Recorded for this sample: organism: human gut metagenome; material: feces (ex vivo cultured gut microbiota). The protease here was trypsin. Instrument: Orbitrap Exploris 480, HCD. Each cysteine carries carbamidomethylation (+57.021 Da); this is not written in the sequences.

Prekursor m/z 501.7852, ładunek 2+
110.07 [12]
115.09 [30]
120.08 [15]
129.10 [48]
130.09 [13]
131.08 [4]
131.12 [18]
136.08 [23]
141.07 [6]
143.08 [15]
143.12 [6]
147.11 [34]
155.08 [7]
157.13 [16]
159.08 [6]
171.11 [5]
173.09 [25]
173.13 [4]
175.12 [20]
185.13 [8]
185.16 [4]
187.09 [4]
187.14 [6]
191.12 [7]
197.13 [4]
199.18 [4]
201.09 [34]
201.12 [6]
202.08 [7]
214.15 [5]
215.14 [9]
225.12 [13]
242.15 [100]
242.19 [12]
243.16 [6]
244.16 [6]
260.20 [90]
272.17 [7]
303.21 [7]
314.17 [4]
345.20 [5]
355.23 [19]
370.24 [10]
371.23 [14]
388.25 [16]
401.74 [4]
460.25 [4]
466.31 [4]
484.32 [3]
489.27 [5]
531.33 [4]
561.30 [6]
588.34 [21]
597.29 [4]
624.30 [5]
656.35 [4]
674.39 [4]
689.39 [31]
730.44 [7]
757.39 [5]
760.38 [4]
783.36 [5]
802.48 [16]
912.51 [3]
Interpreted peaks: [(129.10, "y1-H2O"), (147.11, "y1"), (201.09, "b2"), (689.39, "y6"), (173.09, "a2"), (588.34, "y5"), (802.48, "y7"), (130.09, "y1-NH3"), (303.21, "y2"), (345.20, "y6++"), (401.74, "y7++"), (531.33, "y4"), (314.17, "b3")]
Best match: AELTGLDRK, probability 99%
PTMs: none | Chemical formula: C42H75N13O15 | Theoretical neutral mass: 1001.5506 Da | Explained intensity: 29% | Measured neutral mass: 1001.556 Da | Order not shown by the fragments: A1-E2, L6-D7